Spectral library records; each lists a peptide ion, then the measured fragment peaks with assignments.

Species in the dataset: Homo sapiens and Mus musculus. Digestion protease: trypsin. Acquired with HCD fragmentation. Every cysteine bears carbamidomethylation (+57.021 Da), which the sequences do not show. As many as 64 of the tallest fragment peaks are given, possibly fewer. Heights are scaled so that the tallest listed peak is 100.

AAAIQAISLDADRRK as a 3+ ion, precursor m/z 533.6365
BEGIN PEAKS
> 110.071,16
> 115.086,36 a2
> 120.081,97
> 129.102,44 y1-H2O
> 130.086,14 y1-NH3
> 136.076,19
> 143.081,45 b2
> 147.113,25 y1
> 155.081,7
> 157.133,31
> 169.097,13
> 173.092,13
> 175.119,19
> 185.129,10
> 201.087,12
> 201.123,8
> 214.118,38 b3
> 215.139,9
> 221.128,100
> 226.118,18
> 244.128,16
> 249.123,78
> 272.124,11
> 277.118,48
> 299.208,8
> 302.144,23
> 313.183,9
> 331.162,28
> 419.198,13
> 459.319,10 y3
> 462.245,28
> 480.765,8 y8++
> 489.275,21
> 515.295,10
> 516.279,11
> 517.203,16
> 537.306,13 y9++
> 553.262,13
> 564.307,8 y10-NH3++
> 572.819,54 y10++
> 574.283,8
> 575.285,15
> 603.318,9
> 624.297,8
> 627.852,17 y11-H2O++
> 628.343,35
> 636.854,79 y11++
> 664.867,15
> 681.320,64
> 687.363,8
> 688.369,19
> 689.372,20
> 693.396,33 y12++
> 704.357,45
> 728.915,54 y13++
> 764.433,13 y14++
> 786.436,8
> 787.437,23
> 788.441,29
> 794.401,14
> 817.441,75
> 865.440,15
> 917.482,8
> 936.475,9
END PEAKS
Estimated probability: 0.99

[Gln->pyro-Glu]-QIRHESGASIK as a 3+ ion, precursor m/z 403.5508
BEGIN PEAKS
> 110.071,32 immonium H
> 120.081,7
> 129.102,87 y1-H2O
> 130.086,100 y1-NH3
> 131.118,33
> 136.076,11
> 147.113,75 y1
> 157.061,8
> 173.129,10
> 175.119,18
> 197.127,10 a2
> 225.124,10 b2
> 242.150,18
> 245.648,74
> 255.145,10
> 259.645,33 b4++
> 260.198,8 y2
> 272.171,20
> 285.118,12
> 310.169,17
> 324.167,28 b5++
> 337.175,16 y7-H2O++
> 347.229,11 y3
> 353.685,11
> 358.678,10 b6-H2O++
> 363.850,7
> 364.189,9
> 367.679,24 b6++
> 381.226,24 b3
> 387.188,24 b7-H2O++
> 396.195,54 b7++
> 397.548,18 prec-H2O+++
> 417.714,20
> 422.707,8 b8-H2O++
> 431.711,47 b8++
> 435.237,19
> 452.226,8
> 457.218,17
> 461.230,12
> 466.222,77 b9-H2O++
> 469.223,14
> 469.897,8
> 475.214,28
> 475.297,14 y5
> 475.729,19
> 490.289,9 a4
> 509.266,8
> 518.283,53 b4
> 537.262,7
> 545.286,8 y6-NH3
> 546.271,13
> 548.295,9
> 562.320,27 y6
> 563.293,82
> 587.770,12
> 647.330,8 b5
> 674.333,27 y7-NH3
> 691.351,32 y7
> 791.382,13 b7
> 862.417,15 b8
> 921.453,18 a9
> 931.433,40 b9-H2O
> 949.438,33 b9
> 950.452,18
END PEAKS
Estimated probability: 0.99

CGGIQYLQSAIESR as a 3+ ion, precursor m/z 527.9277
BEGIN PEAKS
> 110.071,100
> 110.226,12
> 115.087,18
> 118.086,12
> 120.081,47
> 129.102,67
> 130.085,27
> 136.075,89 immonium Y
> 139.086,18
> 141.102,14
> 143.118,13
> 147.113,66
> 155.081,27
> 159.091,16
> 165.534,11
> 167.082,16
> 169.097,16
> 171.114,16
> 173.129,18
> 175.118,26 y1
> 185.075,12
> 195.075,14
> 197.128,13
> 199.180,22
> 201.124,40
> 227.103,14
> 231.112,12
> 242.185,11
> 243.132,18
> 260.197,32
> 262.147,24 y2
> 268.164,71
> 353.254,35
> 362.165,12
> 381.249,44
> 391.192,17 y3
> 399.254,16
> 469.262,15
> 476.248,14
> 485.256,13
> 504.274,26 y4
> 516.222,21 b5
> 517.233,13
> 575.316,15 y5
> 635.271,13
> 662.354,65 y6
> 679.292,28 b6
> 680.285,13
> 790.405,52 y7
END PEAKS
Estimated probability: 0.99